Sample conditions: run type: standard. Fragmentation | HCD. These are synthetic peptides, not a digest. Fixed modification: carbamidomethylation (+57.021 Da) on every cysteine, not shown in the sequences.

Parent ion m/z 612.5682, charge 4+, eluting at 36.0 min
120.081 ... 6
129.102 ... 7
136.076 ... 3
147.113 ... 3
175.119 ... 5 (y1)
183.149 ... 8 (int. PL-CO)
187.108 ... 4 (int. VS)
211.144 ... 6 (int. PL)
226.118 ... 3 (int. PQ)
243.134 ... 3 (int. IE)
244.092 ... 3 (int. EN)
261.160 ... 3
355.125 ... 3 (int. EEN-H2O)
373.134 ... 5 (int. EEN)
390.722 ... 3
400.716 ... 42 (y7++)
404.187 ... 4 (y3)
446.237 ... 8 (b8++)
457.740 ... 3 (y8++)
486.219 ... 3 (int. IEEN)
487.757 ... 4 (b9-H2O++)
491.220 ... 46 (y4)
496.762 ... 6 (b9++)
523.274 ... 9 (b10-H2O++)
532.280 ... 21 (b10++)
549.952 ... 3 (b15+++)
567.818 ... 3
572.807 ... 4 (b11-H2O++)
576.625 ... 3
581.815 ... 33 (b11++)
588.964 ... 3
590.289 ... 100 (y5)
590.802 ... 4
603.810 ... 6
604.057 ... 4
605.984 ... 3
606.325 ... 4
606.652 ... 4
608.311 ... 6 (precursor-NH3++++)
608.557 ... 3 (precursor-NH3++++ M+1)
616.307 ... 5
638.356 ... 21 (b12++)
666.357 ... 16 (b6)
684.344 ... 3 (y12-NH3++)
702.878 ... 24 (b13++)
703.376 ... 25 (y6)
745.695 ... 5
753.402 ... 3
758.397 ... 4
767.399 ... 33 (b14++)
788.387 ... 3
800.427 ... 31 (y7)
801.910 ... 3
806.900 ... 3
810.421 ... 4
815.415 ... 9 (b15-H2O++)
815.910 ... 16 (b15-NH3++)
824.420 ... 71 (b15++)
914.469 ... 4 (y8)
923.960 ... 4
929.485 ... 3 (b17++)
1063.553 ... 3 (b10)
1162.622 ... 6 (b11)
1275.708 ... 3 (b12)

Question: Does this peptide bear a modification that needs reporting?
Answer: No reportable modification.

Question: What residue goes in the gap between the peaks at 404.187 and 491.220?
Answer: Gap: 87.033 | Match: serine (S) | Residue mass: 87.032

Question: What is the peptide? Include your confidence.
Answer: KAHLTDPQTAVIEENPLVSNDR
Est. probability: 99%

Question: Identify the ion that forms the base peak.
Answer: m/z 590.289 is due to y5, that is, the last 5 residues (VSNDR), charge 1+.

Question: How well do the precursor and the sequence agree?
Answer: The theoretical value, m/z 612.5686, yields a relative error of -0.6 ppm.

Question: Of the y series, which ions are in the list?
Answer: y1, y3, y4, y5, y6, y7 and y8.

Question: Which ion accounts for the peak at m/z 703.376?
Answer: m/z 703.376 is due to y6, that is, the last 6 residues (LVSNDR), charge 1+.